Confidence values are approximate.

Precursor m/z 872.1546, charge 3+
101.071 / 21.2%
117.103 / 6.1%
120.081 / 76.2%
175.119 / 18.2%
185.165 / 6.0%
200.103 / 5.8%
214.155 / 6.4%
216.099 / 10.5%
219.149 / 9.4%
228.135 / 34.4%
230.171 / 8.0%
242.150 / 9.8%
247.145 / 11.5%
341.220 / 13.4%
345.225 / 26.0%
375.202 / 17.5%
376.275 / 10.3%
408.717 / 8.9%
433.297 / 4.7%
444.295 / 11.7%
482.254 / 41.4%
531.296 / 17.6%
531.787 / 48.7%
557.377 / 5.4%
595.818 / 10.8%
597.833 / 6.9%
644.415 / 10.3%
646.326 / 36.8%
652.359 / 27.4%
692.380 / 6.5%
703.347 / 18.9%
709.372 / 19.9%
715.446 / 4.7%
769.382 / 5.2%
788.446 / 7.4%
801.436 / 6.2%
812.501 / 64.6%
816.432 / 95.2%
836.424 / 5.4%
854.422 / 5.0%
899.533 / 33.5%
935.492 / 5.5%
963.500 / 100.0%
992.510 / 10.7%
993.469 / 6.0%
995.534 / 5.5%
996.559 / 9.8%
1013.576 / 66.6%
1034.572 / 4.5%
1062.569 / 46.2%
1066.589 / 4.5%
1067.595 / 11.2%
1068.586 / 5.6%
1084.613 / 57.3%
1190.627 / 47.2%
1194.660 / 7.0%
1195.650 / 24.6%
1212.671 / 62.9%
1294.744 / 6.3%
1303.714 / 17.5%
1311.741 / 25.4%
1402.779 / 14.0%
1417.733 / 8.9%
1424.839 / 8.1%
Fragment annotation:
963.500 b7
816.432 b6
120.081 immonium F
1013.576 y10
812.501 y8
1212.671 y12
1084.613 y11
1190.627 b9
1062.569 b8
646.326 b4
228.135 int(VQ)
899.533 y9
345.225 y3
1311.741 y13
1195.650 y12-NH3
101.071 immonium Q
703.347 b5
175.119 y1
531.296 b3
375.202 int(FVQ)
1303.714 b10
1402.779 b11
341.220 int(VQL)
444.295 y4
247.145 int(FV)
1067.595 y11-NH3
644.415 y6
242.150 int(QL)
219.149 int(FV-CO)
230.171 cleaved tag
1194.660 y12-H2O
597.833 y12-H2O++
214.155 int(QL-CO)
200.103 int(QA)
557.377 y5
715.446 y7
1034.572 a8
Proposed peptides: {"[+229.1629]-SVDN[+0.9840]GIFVQLVQANSPASLVGLR": "99%"}
Explained intensity: 78% | Backbone bonds with an ion: 19 of 22

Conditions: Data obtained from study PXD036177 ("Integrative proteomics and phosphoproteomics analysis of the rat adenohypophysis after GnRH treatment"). The sample derives from Rattus norvegicus. Conditions of this sample: material: adenohypophysis; multiplexed conditions: negative control and GnRH (gonadorelin) treated. Enzyme: trypsin. Precursors were fragmented using HCD; instrument: Q Exactive HF.